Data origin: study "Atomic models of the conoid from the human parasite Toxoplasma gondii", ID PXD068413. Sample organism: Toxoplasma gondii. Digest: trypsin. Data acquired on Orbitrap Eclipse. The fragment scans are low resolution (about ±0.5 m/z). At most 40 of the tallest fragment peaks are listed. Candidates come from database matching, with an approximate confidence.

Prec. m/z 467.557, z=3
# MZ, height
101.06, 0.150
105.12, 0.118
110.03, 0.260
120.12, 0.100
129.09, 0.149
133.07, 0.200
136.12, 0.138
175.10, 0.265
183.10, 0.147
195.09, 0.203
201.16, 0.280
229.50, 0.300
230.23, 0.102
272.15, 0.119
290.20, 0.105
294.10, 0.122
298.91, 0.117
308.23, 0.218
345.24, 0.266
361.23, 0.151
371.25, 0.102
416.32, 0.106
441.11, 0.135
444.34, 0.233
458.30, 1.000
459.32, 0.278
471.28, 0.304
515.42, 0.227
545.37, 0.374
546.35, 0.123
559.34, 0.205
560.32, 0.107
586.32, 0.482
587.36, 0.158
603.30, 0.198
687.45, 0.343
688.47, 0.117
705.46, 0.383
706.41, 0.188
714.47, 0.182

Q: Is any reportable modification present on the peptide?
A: Negative.

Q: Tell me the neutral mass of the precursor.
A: The expression (m/z − 1.00728) × 3 evaluates to 1399.649 Da.

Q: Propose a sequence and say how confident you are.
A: HGLYDQQTPGER (0.99)

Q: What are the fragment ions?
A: y4 (458.30) | b5 (586.32) | y6 (687.45) | b4 (471.28) | y4 13C (459.32) | y1 (175.10) | b3 (308.23) | y5 (559.34) | b2 (195.09) | b6 (714.47) | b5 13C (587.36) | y3 (361.23) | Y immonium (136.12) | y6 13C (688.47) | b3-H2O (290.20)